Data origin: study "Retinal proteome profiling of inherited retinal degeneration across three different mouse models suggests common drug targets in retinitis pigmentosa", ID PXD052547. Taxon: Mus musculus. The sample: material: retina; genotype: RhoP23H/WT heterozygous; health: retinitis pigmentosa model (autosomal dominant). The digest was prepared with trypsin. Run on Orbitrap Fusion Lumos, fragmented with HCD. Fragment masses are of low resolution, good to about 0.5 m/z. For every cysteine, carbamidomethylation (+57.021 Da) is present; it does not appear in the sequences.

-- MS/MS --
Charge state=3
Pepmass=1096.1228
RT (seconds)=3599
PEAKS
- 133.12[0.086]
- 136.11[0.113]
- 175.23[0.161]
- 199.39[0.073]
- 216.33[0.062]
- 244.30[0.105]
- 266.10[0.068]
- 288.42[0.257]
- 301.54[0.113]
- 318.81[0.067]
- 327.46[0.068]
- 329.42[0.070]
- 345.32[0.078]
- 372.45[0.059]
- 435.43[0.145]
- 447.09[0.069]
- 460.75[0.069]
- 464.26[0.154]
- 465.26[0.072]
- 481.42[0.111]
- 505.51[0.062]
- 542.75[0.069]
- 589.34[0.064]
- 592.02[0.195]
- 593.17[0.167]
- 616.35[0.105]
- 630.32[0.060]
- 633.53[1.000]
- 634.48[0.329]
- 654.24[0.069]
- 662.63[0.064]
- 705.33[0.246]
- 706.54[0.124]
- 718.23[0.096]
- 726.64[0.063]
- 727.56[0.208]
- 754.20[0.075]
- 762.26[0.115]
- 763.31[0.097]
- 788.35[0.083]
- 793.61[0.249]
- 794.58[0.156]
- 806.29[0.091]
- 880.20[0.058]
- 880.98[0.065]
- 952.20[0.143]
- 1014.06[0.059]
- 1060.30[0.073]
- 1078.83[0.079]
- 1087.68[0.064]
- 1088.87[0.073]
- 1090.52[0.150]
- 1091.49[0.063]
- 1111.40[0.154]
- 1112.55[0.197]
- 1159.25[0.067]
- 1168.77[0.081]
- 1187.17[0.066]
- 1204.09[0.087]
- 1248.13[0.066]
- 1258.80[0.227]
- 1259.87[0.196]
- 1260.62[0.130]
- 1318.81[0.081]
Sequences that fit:
1) YYHQLTEGCGNEACTNEFCASCPTFLR picked at isotope +1 - likely
Precursor neutral mass: 3285.347 Da (M+1 peak)
What each peak is:
136.11 immonium Y
175.23 y1
288.42 y2
327.46 b2
435.43 y3
464.26 b3
633.53 y5
634.48 y5 isotope
662.63 b11++
705.33 b5
762.26 b13++
788.35 b6-H2O
793.61 y6
794.58 y6 isotope
806.29 b6
1111.40 y9
1159.25 b19-H2O++
1258.80 y10
1259.87 y10 isotope